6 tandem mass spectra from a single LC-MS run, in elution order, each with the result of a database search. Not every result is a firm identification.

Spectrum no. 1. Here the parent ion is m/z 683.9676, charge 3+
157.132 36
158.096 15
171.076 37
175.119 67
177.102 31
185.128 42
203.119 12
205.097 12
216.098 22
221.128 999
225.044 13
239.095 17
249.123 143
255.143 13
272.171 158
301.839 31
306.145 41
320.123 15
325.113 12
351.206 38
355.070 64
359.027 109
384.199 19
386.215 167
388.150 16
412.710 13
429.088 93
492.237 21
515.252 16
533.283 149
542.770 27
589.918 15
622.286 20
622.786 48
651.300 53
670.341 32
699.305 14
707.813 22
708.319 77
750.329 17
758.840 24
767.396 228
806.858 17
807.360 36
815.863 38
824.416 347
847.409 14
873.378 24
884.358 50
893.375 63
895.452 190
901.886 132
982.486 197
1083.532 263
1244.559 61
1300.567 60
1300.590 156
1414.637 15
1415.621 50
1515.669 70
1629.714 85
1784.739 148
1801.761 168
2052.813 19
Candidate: not identified

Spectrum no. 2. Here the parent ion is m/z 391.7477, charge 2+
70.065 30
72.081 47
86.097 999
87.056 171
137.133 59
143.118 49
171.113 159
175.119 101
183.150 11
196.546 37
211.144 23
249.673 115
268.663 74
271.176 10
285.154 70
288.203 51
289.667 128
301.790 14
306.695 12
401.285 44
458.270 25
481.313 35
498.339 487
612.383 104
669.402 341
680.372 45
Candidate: unknown

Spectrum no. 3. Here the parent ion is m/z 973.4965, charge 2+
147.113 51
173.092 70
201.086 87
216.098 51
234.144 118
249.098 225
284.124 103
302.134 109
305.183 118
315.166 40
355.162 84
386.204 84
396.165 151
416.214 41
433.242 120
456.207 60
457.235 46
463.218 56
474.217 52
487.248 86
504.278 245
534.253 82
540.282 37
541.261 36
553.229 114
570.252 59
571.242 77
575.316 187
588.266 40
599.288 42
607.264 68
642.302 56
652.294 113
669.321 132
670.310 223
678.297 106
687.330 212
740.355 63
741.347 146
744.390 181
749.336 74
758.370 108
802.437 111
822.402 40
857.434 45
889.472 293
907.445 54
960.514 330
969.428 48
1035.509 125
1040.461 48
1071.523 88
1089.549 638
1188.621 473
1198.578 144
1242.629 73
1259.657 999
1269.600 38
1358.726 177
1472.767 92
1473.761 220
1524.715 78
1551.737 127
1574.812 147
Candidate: no confident match

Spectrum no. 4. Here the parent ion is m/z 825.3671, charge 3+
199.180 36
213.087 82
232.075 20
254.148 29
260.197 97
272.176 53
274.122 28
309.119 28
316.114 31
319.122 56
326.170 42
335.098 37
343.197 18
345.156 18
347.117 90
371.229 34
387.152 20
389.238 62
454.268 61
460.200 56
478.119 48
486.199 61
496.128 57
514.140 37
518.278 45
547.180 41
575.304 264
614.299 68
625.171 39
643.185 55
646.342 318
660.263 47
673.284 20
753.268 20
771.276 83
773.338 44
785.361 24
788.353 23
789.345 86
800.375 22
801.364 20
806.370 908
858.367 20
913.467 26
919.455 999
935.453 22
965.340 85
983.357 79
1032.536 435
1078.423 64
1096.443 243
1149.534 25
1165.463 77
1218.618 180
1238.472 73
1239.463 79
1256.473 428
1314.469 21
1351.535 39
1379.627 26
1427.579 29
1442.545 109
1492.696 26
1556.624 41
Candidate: not identified

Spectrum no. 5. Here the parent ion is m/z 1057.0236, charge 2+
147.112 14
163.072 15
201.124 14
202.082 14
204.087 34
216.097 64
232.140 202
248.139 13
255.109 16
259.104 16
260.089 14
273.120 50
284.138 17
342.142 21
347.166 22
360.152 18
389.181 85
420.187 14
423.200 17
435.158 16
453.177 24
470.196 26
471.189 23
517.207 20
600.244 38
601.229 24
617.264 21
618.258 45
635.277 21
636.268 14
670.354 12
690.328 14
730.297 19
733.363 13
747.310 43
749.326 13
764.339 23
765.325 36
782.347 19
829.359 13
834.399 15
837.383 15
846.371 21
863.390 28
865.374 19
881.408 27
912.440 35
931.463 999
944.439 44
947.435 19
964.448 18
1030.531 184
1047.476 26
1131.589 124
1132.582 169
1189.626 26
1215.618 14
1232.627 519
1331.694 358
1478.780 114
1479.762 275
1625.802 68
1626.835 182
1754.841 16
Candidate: unidentified

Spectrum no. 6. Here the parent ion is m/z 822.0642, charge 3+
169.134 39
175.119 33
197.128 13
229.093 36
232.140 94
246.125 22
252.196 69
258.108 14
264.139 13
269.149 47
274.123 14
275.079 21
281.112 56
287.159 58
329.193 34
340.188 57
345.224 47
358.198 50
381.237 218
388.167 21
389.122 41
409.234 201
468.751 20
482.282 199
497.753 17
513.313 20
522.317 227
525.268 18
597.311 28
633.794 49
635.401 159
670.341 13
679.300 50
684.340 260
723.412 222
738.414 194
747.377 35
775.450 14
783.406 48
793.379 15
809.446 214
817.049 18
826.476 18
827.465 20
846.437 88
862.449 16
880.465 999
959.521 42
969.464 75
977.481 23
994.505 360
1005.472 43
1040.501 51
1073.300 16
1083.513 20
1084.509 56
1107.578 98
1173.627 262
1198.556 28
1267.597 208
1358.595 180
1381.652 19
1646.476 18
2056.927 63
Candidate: unidentified

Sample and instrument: Taxon: Sordaria macrospora. Sample conditions: strain: R19027 (wild type); genotype: wild type; genome: PRJNA391581; material: mycelium; time: 7 days; medium: BMM liquid medium; method: trypsin digestion, pH 8. The protease used was trypsin.